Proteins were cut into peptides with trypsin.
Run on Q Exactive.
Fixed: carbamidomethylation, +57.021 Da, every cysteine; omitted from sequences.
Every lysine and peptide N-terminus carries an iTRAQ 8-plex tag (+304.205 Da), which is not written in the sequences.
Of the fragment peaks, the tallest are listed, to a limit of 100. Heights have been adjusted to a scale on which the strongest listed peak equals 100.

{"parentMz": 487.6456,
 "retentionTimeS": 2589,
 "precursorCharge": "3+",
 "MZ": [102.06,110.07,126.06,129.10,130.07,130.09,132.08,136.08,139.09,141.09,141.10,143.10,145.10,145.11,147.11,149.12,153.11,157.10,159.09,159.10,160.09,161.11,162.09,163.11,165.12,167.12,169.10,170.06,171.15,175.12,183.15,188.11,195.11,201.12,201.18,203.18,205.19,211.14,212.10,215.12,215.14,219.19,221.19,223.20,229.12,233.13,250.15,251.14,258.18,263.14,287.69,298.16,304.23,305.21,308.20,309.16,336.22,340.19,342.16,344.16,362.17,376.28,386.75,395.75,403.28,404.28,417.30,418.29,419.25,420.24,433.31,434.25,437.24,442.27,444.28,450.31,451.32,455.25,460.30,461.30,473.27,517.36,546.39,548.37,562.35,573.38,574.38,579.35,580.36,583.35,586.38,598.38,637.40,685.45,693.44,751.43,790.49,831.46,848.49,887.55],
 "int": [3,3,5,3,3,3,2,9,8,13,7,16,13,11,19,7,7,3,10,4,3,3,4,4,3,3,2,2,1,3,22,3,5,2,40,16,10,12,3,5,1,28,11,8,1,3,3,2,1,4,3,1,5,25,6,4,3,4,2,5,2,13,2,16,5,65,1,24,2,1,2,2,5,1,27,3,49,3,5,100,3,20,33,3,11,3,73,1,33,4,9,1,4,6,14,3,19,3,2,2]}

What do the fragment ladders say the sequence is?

The neutral mass calculated from the precursor m/z 487.6456 and charge 3+ is 1459.915 Da.

y ions, from the C-terminus, starting at water plus a proton (19.018):
y1 451.32: +432.30 = K(+304.21)
y2 580.36: +129.04 = E
y3 693.44: +113.08 = L/I
y4 790.49: +97.05 = P
y5 887.55: +97.06 = P
What is left from the last y ion to MH+: 573.37 = a gap that fits L/I + R, after taking off the terminal +304.21 (order open)

Series: b; read from: N-terminus; start: a proton (1.007):
b1 404.28: +403.27 = V with the terminal +304.21
b2 461.30: +57.02 = G
b3 574.38: +113.08 = L/I

VGLPPLEK is the matched peptide, and its calculated mass is 1459.922 Da. The ladders do not distinguish L from I.

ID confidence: high
Interpreted peaks:
451.32: y1
580.36: y2
693.44: y3
790.49: y4
395.75: y4++
887.55: y5
444.28: y5++
404.28: b1
461.30: b2
574.38: b3
562.35: y2-H2O
386.75: y4-H2O++
376.28: a1
433.31: a2
546.39: a3
167.12: int. PP-CO
183.15: int. LP-CO
195.11: int. PP
211.14: int. LP
308.20: int. LPP
340.19: int. PLE
102.06: imm. E
305.21: cleaved tag